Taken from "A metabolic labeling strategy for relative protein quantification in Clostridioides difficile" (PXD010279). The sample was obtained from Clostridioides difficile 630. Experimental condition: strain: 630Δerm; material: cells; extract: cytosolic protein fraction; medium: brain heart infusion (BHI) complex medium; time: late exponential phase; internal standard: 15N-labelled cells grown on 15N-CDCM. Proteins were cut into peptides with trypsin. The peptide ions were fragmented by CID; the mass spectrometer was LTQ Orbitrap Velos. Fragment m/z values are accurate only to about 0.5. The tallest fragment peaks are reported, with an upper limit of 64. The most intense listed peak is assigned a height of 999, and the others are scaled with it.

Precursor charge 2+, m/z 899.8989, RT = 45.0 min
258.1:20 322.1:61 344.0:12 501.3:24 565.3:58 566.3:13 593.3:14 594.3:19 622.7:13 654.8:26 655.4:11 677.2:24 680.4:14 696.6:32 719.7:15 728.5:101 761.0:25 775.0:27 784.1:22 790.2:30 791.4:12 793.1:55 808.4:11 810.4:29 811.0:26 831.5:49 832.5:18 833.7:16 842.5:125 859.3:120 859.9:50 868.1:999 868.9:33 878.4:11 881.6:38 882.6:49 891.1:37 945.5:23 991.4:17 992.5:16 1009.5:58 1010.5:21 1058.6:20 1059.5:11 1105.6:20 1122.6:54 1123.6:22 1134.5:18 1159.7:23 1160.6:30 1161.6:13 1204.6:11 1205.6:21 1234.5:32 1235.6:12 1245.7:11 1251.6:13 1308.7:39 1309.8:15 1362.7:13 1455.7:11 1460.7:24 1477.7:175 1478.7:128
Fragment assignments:
y2 +M[Oxidation]R 322.1
y4 +KD 565.3
y8 1009.5
y9 +L 1122.6
y11 +GE 1308.7
y11^2 654.8
y12^2 +F 728.5
y13^2 +E 793.1
y14^2 +V 842.5
b6 677.2
b13 1477.7
b13-17 1460.7
p-18^2 891.1
y4 13C 566.3
y8 13C 1010.5
y9 13C 1123.6
y11 13C 1309.8
b13 13C 1478.7
Possible identities:
1. DVEFGELNSQDKDM[Oxidation]R (99%)
Modifications: oxidation on M14
Formula: C73H115N21O30S
Theoretical neutral mass: 1797.7839 Da
Precursor mass error: -0.4 ppm
Matched intensity: 34%
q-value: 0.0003
Protein match: Leucine--tRNA ligase (leuS, Q182K8)